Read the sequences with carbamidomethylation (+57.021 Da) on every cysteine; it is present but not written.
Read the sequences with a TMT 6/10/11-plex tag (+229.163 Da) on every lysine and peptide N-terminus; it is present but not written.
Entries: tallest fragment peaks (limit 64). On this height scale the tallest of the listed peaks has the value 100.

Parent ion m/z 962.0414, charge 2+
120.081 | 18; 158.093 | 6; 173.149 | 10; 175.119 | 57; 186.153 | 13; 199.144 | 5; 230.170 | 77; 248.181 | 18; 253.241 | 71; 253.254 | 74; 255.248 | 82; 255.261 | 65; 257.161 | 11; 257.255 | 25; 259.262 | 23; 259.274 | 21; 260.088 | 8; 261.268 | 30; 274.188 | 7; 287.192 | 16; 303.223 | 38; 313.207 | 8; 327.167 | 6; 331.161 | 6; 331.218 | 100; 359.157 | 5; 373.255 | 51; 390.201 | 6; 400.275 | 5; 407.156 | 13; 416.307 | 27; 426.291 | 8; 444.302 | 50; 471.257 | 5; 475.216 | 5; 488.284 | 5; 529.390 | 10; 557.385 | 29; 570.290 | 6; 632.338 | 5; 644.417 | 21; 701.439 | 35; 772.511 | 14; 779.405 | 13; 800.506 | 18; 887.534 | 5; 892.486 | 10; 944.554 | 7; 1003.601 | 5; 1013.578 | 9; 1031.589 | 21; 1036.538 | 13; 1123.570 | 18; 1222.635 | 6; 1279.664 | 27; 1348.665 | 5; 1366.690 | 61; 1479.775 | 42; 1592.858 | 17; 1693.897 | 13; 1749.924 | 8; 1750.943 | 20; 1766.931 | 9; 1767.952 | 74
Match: TIISGVSGSIFSGDVVR
Confidence: 99%
PTMs: only the fixed ones
Elemental formula: C82[13C]4H144N21[15N]O27
Theoretical neutral mass: 1922.0676 Da
Precursor error: +0.3 ppm
Matched intensity: 59%
Stretches of unproven order: S12-G13
Matched peaks:
175.119 → y1
274.188 → y2
373.255 → y3
488.284 → y4
632.338 → y6
779.405 → y7
892.486 → y8
1036.538 → y10
1123.570 → y11
1222.635 → y12
1279.664 → y13
1366.690 → y14
1479.775 → y15
1592.858 → y16
331.218 → b1
444.302 → b2
557.385 → b3
644.417 → b4
701.439 → b5
800.506 → b6
887.534 → b7
944.554 → b8
1031.589 → b9
158.093 → y1-NH3
257.161 → y2-NH3
471.257 → y4-NH3
426.291 → b2-H2O
1013.578 → b9-H2O
303.223 → a1
416.307 → a2
529.390 → a3
772.511 → a6
1003.601 → a9
199.144 → VV internal
260.088 → SGD internal
331.161 → SGVS internal
359.157 → SGDV internal
407.156 → FSGD internal
120.081 → Imm-F
230.170 → intact tag

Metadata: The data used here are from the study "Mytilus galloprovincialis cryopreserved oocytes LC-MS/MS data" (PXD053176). Species: Mytilus galloprovincialis. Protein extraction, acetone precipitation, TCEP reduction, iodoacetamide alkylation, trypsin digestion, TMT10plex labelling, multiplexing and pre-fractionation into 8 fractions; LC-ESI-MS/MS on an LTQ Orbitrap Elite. The sample: material: oocytes; multiplexed conditions: seawater control, DMSO 1.5 M, ethylene glycol 1.5 M, each cryoprotectant with flash freezing or monitored slow freezing; fraction: 7. Enzymatic digestion was performed using trypsin. Tandem mass spectra were obtained on LTQ Orbitrap Elite.